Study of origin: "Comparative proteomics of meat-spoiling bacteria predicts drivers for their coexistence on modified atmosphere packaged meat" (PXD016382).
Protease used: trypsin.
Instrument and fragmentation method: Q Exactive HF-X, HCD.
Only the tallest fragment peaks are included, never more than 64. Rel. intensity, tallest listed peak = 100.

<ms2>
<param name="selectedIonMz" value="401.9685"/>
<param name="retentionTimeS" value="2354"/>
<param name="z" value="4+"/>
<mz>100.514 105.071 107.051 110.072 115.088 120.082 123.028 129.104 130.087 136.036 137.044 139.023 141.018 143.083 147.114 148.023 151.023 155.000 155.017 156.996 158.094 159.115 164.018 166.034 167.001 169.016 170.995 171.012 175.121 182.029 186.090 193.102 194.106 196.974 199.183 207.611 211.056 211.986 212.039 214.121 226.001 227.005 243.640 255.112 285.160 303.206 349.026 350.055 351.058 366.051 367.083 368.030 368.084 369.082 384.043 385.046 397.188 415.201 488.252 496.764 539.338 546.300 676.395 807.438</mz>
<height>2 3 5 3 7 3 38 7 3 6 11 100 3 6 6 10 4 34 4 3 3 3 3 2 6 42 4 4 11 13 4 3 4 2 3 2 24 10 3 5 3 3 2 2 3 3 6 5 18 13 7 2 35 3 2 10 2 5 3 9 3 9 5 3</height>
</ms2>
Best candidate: AAANSVVNAMHHVGVK, highly likely, 90%
Modifications: none; Elemental formula: C68H113N23O20S; Precursor error: +12.2 ppm; Matched intensity: 14%; Protein's organism: Leuconostoc gasicomitatum; Observed mass: 1603.845 Da
Matched peaks:
147.114	y1
303.206	y3
539.338	y5
676.395	y6
807.438	y7
496.764	y9^2+
546.300	y10^2+
143.083	b2
214.121	b3
415.201	b5
129.104	y1-H2O
130.087	y1-NH3
488.252	y9-NH3^2+
397.188	b5-H2O
115.088	a2
110.072	immonium H